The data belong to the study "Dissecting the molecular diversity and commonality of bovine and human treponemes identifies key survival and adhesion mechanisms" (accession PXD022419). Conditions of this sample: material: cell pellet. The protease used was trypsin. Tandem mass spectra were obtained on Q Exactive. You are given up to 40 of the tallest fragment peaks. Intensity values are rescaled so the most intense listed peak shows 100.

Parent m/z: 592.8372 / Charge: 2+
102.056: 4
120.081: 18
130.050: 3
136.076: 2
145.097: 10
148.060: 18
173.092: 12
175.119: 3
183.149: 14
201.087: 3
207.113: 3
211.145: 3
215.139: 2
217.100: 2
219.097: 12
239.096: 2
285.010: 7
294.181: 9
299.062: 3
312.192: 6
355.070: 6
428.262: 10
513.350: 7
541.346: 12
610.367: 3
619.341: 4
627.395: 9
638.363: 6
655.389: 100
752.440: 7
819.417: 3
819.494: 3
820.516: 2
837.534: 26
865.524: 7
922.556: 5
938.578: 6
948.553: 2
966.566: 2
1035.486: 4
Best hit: RLASINPITAE, 0.99
Mass error: +3.2 ppm | Matched intensity: 80% | Backbone bonds with an ion: 7 of 10 | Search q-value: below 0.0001 | Protein match: Large ribosomal subunit protein bL27 (rpmA, A0A0B7GYD3) | Location: 76-86 | Order not fixed by the main ion series: R1-S4
Explained peaks:
102.056: 4 <imm(E)>
120.081: 18 <none>
130.050: 3 <y1-H2O>
136.076: 2 <none>
145.097: 10 <internal TA-CO>
148.060: 18 <y1>
173.092: 12 <internal TA>
175.119: 3 <none>
183.149: 14 <internal PI-CO>
201.087: 3 <y2-H2O>
207.113: 3 <none>
211.145: 3 <internal PI>
215.139: 2 <internal IT>
217.100: 2 <none>
219.097: 12 <y2>
239.096: 2 <none>
285.010: 7 <none>
294.181: 9 <internal PIT-H2O>
299.062: 3 <none>
312.192: 6 <internal PIT>
355.070: 6 <none>
428.262: 10 <b4>
513.350: 7 <a5>
541.346: 12 <b5>
610.367: 3 <none>
619.341: 4 <none>
627.395: 9 <a6>
638.363: 6 <b6-NH3>
655.389: 100 <b6>
752.440: 7 <b7>
819.417: 3 <none>
819.494: 3 <none>
820.516: 2 <none>
837.534: 26 <a8>
865.524: 7 <b8>
922.556: 5 <none>
938.578: 6 <a9>
948.553: 2 <b9-H2O>
966.566: 2 <b9>
1035.486: 4 <none>